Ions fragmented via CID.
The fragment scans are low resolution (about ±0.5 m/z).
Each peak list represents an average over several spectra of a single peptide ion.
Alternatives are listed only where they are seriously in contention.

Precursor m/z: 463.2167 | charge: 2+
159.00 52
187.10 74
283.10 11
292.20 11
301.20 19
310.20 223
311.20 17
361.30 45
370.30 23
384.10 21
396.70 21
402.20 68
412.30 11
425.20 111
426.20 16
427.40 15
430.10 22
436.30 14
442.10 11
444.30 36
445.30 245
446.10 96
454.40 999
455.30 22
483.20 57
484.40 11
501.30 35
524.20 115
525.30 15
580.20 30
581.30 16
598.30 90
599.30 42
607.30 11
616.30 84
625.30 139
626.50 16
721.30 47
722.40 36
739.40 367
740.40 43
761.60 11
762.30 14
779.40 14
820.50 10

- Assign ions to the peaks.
  a2	159.00
b2	187.10
y2	310.20
y6-H2O++	361.30
y6++	370.30
b4-H2O	384.10
y7-H2O++	396.70
b4	402.20
y3	425.20
y3 13C	426.20
precursor-H2O++	454.40
b5-H2O	483.20
b5-H2O 13C	484.40
b5	501.30
y4	524.20
y4 13C	525.30
b6-H2O	598.30
b6	616.30
y5	625.30
y6-H2O	721.30
y6	739.40
y6 13C	740.40

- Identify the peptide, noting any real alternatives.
  DANTVDYK (prob. 99%)

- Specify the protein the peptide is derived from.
  Small ribosomal subunit protein eS7 (rps7, Q10101), residues 160 to 167.

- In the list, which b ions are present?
  b2, b4, b5 and b6.